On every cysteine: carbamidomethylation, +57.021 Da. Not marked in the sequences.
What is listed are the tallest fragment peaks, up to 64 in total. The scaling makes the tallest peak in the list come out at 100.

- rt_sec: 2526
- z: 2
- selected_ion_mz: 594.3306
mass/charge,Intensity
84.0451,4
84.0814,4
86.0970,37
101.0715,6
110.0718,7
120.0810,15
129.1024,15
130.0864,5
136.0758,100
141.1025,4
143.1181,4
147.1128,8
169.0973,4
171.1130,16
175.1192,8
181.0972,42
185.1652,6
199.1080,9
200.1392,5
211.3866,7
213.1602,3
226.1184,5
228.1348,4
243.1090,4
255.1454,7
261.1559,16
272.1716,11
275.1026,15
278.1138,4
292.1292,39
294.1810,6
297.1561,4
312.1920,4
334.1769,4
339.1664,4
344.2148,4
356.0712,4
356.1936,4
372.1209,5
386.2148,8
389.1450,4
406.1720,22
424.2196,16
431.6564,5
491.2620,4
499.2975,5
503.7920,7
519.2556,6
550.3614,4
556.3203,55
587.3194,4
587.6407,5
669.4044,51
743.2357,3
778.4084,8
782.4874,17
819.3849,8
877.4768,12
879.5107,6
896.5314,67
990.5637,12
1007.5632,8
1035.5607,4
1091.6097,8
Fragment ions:
y1 +R 175.1192
y2 +P 272.1716
y3 +N 386.2148
y4 +L 499.2975
y5 +G 556.3203
y6 +L 669.4044
y7 +L 782.4874
y8 +N 896.5314
b2 +YQ 292.1292
b3 +N 406.1720
b4 +L 519.2556
y2-NH3 255.1454
y8-NH3 879.5107
y9-NH3 1007.5632
b2-NH3 275.1026
b3-NH3 389.1450
a4 491.2620
internal-LG-CO 143.1181
internal-LG 171.1130
internal-NL-CO 200.1392
internal-NL 228.1348
internal-QN 243.1090
internal-QNL 356.1936
immonium Q-NH3 84.0451
immonium L/I 86.0970
immonium Q 101.0715
immonium Y 136.0758
Suggested sequence: YQNLLGLNPR [99%]
Theoretical neutral mass: 1186.6459 Da
Error: +0.7 ppm
Explained intensity: 65%
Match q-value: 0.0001
Taxon: Synechocystis sp.
Precursor neutral mass: 1186.647 Da

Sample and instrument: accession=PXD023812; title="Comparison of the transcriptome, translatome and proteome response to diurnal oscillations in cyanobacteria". The sample was taken from Synechocystis sp. PCC 6803 substr. GT-I. Sample conditions: strain: PCC 6803 substrain GT-I; material: cells; medium: BG-11; setting: turbidostat photobioreactor, artificial day-night light regime, 7% CO2. The protease here was trypsin. Spectra were acquired by HCD fragmentation; the instrument was Q Exactive HF.